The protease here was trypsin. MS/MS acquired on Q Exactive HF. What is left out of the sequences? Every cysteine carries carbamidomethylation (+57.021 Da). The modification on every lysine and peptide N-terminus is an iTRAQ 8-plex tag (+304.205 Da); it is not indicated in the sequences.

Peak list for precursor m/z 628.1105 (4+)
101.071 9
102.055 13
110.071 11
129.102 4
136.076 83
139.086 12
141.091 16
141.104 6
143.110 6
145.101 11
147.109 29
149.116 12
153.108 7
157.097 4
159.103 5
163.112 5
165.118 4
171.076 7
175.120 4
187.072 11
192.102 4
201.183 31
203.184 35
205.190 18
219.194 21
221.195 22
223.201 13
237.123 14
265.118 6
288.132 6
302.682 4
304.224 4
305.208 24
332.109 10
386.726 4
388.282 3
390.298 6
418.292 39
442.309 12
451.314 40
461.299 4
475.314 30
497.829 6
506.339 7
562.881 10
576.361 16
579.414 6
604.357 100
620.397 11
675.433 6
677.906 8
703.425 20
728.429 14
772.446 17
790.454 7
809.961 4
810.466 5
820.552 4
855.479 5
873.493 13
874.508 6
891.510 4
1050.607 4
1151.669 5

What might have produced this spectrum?
LGEVSTYTDDLQKK (secure)

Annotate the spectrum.
101.071 (immonium Q) | 102.055 (immonium E) | 136.076 (immonium Y) | 187.072 (int. GE) | 237.123 (int. TY-CO) | 265.118 (int. TY) | 305.208 (whole tag) | 332.109 (int. TDD) | 390.298 (a1) | 418.292 (b1) | 442.309 (y2++) | 451.314 (y1) | 475.314 (b2) | 497.829 (y3-NH3++) | 506.339 (y3++) | 562.881 (y4++) | 576.361 (a3) | 604.357 (b3) | 620.397 (y5++) | 675.433 (a4) | 677.906 (y6++) | 703.425 (b4) | 728.429 (y7++) | 772.446 (b5-H2O) | 790.454 (b5) | 809.961 (y8++) | 810.466 (y8++ isotope) | 873.493 (b6-H2O) | 891.510 (b6)

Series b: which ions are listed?
b1, b2, b3, b4, b5 and b6.